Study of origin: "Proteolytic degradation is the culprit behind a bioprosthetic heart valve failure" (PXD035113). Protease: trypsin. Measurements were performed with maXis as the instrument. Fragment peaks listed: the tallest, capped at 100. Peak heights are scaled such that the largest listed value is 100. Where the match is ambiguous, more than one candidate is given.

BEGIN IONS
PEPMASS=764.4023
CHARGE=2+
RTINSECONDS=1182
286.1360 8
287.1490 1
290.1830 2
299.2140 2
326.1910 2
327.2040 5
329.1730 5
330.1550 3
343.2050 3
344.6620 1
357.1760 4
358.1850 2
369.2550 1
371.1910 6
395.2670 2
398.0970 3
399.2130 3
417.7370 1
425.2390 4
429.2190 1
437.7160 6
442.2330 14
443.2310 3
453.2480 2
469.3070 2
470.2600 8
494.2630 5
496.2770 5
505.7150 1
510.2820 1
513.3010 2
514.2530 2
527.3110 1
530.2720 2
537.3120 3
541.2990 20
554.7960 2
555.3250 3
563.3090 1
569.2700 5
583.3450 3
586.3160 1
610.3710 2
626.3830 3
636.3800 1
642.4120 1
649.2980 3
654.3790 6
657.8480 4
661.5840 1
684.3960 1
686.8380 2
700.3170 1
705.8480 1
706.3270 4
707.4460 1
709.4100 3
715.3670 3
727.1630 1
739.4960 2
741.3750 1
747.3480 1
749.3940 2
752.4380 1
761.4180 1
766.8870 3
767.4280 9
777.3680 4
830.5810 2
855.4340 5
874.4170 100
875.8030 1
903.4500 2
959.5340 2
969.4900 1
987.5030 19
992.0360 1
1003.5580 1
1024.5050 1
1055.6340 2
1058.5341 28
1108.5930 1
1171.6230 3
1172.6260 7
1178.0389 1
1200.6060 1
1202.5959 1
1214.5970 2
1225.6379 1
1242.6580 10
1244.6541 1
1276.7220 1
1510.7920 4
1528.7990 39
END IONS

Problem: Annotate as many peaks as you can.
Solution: y5 = 569.2700, y6 = 706.3270, y7 = 777.3680, y8 = 874.4170, y8++ = 437.7160, y9 = 987.5030, y9++ = 494.2630, y10 = 1058.5341, y11 = 1171.6230, y11++ = 586.3160, y12 = 1242.6580, b3 = 286.1360, b4 = 357.1760, b5 = 470.2600, b6 = 541.2990, b7 = 654.3790, b10 = 959.5340, y9-H2O = 969.4900, y12-NH3 = 1225.6379, y14-H2O++ = 705.8480, b7-H2O = 636.3800, a6 = 513.3010, int(AALA) = 327.2040, int(DAAL) = 371.1910, int(LALP) = 395.2670

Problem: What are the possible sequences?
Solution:
1. VDAALALPAHSYSGR - very strong

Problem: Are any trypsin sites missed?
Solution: No site was missed.

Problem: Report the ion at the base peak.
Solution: At m/z 874.4170: y8, corresponding to the last 8 residues (PAHSYSGR), charge 1+.

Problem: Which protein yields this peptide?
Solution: Vitronectin (VTN, P04004), residues 254 to 268.